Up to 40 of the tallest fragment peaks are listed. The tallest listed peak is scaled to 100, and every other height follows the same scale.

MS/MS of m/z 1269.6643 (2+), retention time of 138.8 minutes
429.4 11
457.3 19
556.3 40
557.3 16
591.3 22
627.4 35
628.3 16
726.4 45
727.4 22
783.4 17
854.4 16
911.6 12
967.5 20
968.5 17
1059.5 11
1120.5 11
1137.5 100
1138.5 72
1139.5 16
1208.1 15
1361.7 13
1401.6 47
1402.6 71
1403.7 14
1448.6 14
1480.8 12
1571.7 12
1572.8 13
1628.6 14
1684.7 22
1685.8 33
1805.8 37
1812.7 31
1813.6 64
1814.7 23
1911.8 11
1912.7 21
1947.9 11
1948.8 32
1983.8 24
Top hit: (tmt)-NIVAVGAGFC(nem)DGLGFGDNTK(tmt)
Confidence in the match: secure, 99%
Elemental formula: C107[13C]8H178N26[15N]2O34S; Cleavages seen: 11 of 19; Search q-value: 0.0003; Protein: Glycerol-3-phosphate dehydrogenase [NAD(+)], cytoplasmic (Gpd1, P13707); Position in protein: 205-224; Protein's organism: Mus musculus; Measured neutral mass: 2537.314 Da; Order not fixed by the main ion series: N1-I2, C10-D11, G12-L13, G14-D17, N18-K20
Fragment ions: 429.4 (a2), 457.3 (b2), 556.3 (b3), 557.3 (b3 13C), 591.3 (y3), 627.4 (b4), 628.3 (b4 13C), 726.4 (b5), 727.4 (b5 13C), 783.4 (b6), 854.4 (b7), 911.6 (b8), 967.5 (y7), 1120.5 (y9-NH3), 1137.5 (y9), 1138.5 (y9 13C), 1401.6 (b11), 1480.8 (y11), 1571.7 (b13), 1572.8 (b13 13C), 1684.7 (y13), 1812.7 (y15), 1911.8 (y16), 1947.9 (b17)

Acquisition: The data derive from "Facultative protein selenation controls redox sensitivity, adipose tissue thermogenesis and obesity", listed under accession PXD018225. The sample analysed here came from Mus musculus. Enzymatic digestion was performed using trypsin. For these measurements the instrument was LTQ Orbitrap Velos and fragmentation was done by CID. Low-resolution MS/MS; allow 0.5 m/z on fragment masses.